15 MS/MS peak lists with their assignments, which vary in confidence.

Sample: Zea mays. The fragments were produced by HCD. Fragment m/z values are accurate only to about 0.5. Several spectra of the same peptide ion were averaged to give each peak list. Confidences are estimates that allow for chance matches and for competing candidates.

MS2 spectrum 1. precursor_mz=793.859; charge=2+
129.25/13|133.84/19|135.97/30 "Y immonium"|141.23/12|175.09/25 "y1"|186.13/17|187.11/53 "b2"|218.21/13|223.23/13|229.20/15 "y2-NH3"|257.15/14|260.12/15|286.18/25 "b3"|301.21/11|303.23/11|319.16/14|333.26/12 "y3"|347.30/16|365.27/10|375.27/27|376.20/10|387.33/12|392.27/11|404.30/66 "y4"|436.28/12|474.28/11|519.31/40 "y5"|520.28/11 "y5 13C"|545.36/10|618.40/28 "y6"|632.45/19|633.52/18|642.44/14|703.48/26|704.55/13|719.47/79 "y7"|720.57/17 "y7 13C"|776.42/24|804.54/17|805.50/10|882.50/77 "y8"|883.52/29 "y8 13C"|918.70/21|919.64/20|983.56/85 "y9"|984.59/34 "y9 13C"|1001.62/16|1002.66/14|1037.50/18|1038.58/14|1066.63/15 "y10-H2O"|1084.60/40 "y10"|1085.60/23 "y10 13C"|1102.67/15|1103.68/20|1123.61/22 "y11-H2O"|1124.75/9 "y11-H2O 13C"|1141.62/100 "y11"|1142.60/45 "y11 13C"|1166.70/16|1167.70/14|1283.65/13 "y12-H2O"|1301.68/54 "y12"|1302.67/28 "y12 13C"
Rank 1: GEVC(+57.02)GTTYTVDASAR (almost certain, 99%)
Mods: carbamidomethylation on C4
Elemental formula: C64H103N19O26S
Cleavages seen: 12 of 14

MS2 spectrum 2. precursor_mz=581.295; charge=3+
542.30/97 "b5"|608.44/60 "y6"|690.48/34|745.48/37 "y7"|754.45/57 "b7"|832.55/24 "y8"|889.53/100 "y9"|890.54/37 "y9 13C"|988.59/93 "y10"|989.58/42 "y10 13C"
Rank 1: HGAEM(+15.99)LVVGSHGYGAIK (highly likely, 90%)
Mods: oxidation on M5
Elemental formula: C76H120N22O23S
Cleavages seen: 6 of 16

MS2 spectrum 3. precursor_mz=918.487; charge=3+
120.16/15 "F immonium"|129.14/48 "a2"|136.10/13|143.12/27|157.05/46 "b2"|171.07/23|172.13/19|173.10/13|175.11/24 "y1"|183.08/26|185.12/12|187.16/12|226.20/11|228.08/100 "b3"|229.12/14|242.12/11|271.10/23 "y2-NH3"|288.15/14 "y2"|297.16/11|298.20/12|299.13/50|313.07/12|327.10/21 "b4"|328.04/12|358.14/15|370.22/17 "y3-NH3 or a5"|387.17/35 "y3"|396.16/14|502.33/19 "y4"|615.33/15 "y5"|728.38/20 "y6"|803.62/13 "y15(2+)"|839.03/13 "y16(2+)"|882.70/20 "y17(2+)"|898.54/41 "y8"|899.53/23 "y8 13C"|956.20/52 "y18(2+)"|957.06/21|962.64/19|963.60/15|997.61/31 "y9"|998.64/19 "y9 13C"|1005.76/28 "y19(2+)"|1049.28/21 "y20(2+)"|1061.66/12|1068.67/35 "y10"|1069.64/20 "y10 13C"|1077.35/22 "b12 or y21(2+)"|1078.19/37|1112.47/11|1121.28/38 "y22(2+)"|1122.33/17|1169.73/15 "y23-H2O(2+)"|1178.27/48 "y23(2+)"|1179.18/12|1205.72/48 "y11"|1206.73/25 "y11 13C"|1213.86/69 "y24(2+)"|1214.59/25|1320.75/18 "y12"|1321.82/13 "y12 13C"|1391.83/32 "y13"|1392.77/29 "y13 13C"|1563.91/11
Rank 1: GVAVAN(+0.98)SGSVFSADVADHAVGLLIDVLR (almost certain, 99%)
Mods: deamidation on N6
Elemental formula: C121H197N33O40
Cleavages seen: 23 of 27

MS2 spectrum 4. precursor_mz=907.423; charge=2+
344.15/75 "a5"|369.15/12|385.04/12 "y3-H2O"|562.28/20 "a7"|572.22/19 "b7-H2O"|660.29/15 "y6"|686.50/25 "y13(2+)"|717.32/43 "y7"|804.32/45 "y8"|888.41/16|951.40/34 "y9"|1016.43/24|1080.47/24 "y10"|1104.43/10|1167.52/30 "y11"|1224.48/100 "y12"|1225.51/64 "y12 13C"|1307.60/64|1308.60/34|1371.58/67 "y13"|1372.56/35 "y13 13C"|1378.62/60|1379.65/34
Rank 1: GGSGIAFGSEM(+15.99)SGGISEVR (highly likely, 90%)
Mods: oxidation on M11
Elemental formula: C74H120N22O29S
Cleavages seen: 8 of 18

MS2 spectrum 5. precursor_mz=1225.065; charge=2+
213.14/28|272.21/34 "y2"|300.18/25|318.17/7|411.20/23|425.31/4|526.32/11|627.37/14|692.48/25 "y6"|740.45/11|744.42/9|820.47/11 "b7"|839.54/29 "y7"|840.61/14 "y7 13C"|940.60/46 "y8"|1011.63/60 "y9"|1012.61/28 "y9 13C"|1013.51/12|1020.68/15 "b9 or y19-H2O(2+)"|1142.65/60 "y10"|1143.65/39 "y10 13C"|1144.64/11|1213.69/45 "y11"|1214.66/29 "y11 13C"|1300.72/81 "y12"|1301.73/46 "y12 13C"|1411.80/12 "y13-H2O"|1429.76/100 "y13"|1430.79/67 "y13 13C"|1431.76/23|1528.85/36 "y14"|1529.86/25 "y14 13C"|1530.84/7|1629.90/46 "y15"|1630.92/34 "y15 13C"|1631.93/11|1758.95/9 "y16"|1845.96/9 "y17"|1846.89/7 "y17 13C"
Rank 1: IYDPDSETVESAMATFTTAFPR (almost certain, 99%)
Mods: none
Elemental formula: C108H161N25O38S
Cleavages seen: 13 of 21

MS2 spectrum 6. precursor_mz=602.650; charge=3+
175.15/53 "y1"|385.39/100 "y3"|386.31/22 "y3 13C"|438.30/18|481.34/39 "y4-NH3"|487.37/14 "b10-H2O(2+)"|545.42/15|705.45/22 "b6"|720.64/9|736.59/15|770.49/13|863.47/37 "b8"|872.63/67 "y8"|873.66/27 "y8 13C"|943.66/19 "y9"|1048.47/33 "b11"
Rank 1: HYVM(+15.99)ASTGAGGFLLPLR (highly likely, 90%)
Mods: oxidation on M4
Elemental formula: C82H128N22O22S
Cleavages seen: 6 of 16

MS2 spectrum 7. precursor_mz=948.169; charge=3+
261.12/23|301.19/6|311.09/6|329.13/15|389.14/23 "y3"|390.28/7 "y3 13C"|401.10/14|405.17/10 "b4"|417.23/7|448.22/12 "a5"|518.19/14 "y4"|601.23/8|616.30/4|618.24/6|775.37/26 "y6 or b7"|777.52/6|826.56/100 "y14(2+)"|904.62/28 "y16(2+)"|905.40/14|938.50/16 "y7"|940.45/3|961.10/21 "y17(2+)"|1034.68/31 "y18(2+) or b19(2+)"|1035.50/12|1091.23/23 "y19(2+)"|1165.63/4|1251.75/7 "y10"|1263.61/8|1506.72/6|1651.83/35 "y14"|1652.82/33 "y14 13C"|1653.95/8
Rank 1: FSGLAWLFLGVPTSDSLLYKEELEK (highly likely, 90%)
Mods: none
Elemental formula: C135H204N28O39
Cleavages seen: 9 of 24

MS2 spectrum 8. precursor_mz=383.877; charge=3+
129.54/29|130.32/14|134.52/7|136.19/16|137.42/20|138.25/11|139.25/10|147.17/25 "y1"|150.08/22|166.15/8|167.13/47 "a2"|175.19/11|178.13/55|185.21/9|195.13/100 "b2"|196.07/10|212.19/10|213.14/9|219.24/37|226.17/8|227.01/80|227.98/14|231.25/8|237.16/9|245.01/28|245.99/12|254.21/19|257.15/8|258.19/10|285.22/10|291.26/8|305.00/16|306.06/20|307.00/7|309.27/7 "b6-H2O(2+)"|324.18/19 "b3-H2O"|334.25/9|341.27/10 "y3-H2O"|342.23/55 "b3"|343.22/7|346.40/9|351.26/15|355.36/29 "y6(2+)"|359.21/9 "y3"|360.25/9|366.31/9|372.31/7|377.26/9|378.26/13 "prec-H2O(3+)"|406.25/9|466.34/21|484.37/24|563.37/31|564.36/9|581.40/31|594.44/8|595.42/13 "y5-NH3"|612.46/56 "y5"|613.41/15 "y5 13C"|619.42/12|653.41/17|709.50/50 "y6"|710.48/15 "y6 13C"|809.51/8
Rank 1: GHFVPPRPDK (almost certain, 99%)
Mods: none
Elemental formula: C53H80N16O13
Cleavages seen: 6 of 9

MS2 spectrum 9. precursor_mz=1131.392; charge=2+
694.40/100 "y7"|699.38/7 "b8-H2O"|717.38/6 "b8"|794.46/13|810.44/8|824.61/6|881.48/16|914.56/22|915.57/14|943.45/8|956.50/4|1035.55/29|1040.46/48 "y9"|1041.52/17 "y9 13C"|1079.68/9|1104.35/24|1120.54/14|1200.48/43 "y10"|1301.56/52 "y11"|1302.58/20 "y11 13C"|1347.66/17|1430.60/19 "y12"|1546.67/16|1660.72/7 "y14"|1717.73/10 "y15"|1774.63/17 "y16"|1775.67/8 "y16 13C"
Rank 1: GADDEGGDDETC(+57.02)C(+57.02)WGTC(+57.02)GGSR (highly likely, 90%)
Mods: carbamidomethylation on C12, carbamidomethylation on C13 and carbamidomethylation on C17
Elemental formula: C84H124N28O40S3
Cleavages seen: 9 of 20

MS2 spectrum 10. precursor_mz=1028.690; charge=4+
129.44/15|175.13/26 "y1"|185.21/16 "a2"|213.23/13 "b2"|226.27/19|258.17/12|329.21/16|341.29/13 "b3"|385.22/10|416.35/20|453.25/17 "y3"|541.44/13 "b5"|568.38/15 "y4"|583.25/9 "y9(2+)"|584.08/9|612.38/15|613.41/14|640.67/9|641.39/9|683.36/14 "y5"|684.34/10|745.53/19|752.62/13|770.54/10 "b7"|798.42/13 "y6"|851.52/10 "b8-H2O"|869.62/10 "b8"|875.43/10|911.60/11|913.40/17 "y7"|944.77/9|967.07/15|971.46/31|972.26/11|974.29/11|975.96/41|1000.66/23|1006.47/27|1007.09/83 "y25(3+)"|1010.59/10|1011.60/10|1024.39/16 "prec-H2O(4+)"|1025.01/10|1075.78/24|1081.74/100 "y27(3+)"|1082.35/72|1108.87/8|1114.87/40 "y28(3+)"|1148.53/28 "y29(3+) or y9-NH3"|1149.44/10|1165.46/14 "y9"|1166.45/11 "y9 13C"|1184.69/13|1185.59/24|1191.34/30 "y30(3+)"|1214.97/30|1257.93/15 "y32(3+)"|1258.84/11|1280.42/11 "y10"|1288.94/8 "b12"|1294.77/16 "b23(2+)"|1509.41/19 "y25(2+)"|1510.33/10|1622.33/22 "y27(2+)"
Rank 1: IVQEAQTVPKPPSRPDEAEQQ(+0.98)EEEDDHDDDDDYDR (about even, 50%); or IVQEAQTVPKPPSRPDEAEQ(+0.98)QEEEDDHDDDDDYDR (about even, 50%)

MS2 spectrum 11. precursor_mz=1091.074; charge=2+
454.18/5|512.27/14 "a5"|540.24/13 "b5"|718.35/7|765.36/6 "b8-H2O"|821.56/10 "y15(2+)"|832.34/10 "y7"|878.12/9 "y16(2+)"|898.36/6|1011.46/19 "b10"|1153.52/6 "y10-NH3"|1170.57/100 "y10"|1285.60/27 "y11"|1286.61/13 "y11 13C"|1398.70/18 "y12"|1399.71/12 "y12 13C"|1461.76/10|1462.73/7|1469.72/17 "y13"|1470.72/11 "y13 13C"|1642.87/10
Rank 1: IPSEITAALDPIKDNEEAVR (highly likely, 90%)
Mods: none
Elemental formula: C94H157N25O34
Cleavages seen: 7 of 19

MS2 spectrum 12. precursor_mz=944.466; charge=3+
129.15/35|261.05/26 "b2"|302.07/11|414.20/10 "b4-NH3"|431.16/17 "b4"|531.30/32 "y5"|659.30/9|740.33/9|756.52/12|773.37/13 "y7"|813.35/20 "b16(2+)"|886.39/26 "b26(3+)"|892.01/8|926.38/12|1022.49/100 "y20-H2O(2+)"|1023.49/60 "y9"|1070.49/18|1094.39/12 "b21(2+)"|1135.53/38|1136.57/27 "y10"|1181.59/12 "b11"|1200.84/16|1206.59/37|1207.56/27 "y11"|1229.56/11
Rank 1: IFAVSHDDPAKADDAAAISYQ(+0.98)LTPASR (highly likely, 90%)
Mods: deamidation on Q21
Elemental formula: C124H191N33O43
Cleavages seen: 10 of 26

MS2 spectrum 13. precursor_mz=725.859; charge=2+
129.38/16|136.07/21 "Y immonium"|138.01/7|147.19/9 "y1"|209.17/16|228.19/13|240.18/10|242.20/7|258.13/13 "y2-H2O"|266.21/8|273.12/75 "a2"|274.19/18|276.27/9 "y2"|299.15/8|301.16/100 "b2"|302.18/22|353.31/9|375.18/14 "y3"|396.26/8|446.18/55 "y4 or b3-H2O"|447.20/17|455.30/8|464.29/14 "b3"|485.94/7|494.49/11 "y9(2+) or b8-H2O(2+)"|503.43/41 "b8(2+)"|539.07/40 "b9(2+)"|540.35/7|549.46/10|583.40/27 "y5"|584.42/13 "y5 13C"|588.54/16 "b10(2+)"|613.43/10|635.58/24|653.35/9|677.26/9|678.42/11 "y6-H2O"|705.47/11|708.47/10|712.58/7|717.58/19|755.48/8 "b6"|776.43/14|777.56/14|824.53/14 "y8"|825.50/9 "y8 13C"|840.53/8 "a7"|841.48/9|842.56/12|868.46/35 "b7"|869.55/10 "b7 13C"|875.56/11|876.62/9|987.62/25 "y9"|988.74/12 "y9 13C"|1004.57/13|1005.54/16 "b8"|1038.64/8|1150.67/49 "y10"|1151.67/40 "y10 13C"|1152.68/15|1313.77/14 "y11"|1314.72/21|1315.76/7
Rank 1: HYYYGAIHAVEK (almost certain, 99%)
Mods: none
Elemental formula: C69H95N17O18
Cleavages seen: 10 of 11

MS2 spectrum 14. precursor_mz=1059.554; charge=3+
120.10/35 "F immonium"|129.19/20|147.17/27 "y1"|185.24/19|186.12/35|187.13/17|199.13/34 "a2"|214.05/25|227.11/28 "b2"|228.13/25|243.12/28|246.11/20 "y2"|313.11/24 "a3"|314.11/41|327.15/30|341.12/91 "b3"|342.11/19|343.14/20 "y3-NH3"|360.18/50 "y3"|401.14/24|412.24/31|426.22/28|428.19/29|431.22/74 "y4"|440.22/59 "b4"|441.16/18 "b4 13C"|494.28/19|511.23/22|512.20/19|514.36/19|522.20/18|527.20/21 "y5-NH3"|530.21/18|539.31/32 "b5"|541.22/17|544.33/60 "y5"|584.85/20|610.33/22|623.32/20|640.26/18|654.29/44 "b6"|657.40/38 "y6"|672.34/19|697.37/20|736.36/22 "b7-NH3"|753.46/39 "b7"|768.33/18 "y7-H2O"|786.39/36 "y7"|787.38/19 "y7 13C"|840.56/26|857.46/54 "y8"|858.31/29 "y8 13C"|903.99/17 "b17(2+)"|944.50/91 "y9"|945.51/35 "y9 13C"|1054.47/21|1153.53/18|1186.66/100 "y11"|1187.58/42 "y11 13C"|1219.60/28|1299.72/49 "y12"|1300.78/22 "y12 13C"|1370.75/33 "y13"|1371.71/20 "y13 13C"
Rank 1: ILNVVDVSYGGENGFNQAIELSAEILANVK (almost certain, 99%)
Mods: none
Elemental formula: C141H226N36O47
Cleavages seen: 18 of 29

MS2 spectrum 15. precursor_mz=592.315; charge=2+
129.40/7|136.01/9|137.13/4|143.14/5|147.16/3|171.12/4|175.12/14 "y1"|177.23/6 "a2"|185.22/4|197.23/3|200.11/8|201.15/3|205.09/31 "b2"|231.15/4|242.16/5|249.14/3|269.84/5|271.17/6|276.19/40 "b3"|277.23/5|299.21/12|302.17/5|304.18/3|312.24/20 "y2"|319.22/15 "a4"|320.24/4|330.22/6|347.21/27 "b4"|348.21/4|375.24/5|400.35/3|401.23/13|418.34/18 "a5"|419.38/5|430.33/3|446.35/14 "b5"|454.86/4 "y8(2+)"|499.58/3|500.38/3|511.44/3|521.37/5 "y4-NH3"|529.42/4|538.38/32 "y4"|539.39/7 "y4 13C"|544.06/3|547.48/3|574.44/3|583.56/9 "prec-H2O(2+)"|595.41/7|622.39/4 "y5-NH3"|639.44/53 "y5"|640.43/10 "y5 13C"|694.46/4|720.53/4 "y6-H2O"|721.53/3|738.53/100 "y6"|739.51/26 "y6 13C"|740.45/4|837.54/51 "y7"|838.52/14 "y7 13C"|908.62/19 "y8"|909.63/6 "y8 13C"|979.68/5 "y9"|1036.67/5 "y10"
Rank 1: FGAAVVTPEHR (almost certain, 99%)
Mods: none
Elemental formula: C53H82N16O15
Cleavages seen: 9 of 10